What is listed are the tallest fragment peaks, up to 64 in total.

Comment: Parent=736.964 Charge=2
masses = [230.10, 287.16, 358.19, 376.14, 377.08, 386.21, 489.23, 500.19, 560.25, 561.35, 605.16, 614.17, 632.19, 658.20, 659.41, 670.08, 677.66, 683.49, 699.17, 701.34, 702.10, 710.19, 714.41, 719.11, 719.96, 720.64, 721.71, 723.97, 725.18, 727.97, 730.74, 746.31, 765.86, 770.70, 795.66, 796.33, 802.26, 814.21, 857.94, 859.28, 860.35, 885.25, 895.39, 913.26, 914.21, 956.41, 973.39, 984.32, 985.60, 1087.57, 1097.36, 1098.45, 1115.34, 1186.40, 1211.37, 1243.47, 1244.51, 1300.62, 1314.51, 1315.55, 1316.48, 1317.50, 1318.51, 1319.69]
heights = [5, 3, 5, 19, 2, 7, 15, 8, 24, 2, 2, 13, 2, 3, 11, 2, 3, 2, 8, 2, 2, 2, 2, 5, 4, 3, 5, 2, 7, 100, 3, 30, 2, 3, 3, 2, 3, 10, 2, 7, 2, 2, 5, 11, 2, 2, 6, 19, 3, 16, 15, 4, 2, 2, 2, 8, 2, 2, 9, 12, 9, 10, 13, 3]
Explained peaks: 287.16 -> b1, 376.14 -> y1, 377.08 -> y1 isotope, 386.21 -> b2, 489.23 -> y2, 500.19 -> b3, 560.25 -> y3, 561.35 -> y3 isotope, 614.17 -> b4, 659.41 -> y4, 699.17 -> a5, 710.19 -> b5-NH3, 727.97 -> precursor-H2O²⁺, 746.31 -> y5, 796.33 -> b6-H2O, 814.21 -> b6, 859.28 -> y6, 860.35 -> y6 isotope, 895.39 -> b7-H2O, 913.26 -> b7, 914.21 -> b7 isotope, 973.39 -> y7, 984.32 -> b8, 1087.57 -> y8, 1097.36 -> b9, 1098.45 -> b9 isotope
Possible identities:
1. [+229.1629]-GVNNISVALK[+229.1629]: 0.99
Modified residues: a TMT 6/10/11-plex tag on the N-terminus and a TMT 6/10/11-plex tag on K10
Matched intensity: 69%
Backbone bonds with an ion: 9 of 9
Protein: Neuron navigator 1 (Nav1, Q8CH77)
Protein positions: 1509-1518
Organism: Mus musculus
Order not fixed by the main ion series: none

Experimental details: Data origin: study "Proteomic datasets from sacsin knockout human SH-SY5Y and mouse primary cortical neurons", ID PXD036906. Sample origin: Mus musculus. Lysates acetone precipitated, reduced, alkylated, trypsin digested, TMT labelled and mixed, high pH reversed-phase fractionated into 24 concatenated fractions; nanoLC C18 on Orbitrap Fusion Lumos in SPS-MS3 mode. The digestion used trypsin. Fragmented using CID. Fragment masses are of low resolution, good to about 0.5 m/z.